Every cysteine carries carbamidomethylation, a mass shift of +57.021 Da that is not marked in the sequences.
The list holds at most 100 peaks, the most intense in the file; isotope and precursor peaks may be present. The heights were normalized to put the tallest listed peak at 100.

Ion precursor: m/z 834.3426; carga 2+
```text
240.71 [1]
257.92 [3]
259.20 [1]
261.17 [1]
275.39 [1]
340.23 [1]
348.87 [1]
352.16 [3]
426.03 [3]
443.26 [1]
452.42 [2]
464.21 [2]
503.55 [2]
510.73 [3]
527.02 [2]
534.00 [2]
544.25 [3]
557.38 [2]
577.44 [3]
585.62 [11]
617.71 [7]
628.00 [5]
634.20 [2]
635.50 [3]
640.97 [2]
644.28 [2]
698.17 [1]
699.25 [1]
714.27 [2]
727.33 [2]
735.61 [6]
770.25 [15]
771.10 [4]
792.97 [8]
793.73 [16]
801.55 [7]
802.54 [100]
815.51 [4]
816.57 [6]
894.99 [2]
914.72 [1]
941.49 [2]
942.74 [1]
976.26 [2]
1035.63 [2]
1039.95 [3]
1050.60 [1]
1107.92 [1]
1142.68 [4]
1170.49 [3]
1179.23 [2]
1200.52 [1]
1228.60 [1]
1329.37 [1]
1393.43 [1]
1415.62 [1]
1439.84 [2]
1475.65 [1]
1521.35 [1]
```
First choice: (-17.03)-QEEEEVDKM(+15.99)M(+15.99)EQK, probability 90%
Modifications: cyclisation to pyroglutamate on the N-terminus, oxidation on M9 and oxidation on M10; Elemental formula: C66H106N16O30S2; Calculated mass: 1666.6702 Da; Error: +0.3 ppm; Explained intensity: 14%; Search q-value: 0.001; Protein match: G protein pathway suppressor 2 (GPS2, Q13227); Location: 31-43; Taxon: Homo sapiens
Fragment assignments: 352.16 b(3)-H2O | 585.62 y(9) 2+ | 640.97 y(10)-H2O 2+ | 714.27 y(11) 2+ | 727.33 b(6) | 770.25 y(12)-H2O 2+ or y(12)-NH3 2+ | 941.49 y(7)

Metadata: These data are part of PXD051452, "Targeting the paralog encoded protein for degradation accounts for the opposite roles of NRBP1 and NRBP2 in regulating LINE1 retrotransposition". The sample comes from Homo sapiens. Experimental condition: strain: MCF-7; material: cells; extract: immunoprecipitate, in-gel trypsin digest. Protease for the digest: trypsin. Fragment masses are of low resolution, good to about 0.5 m/z.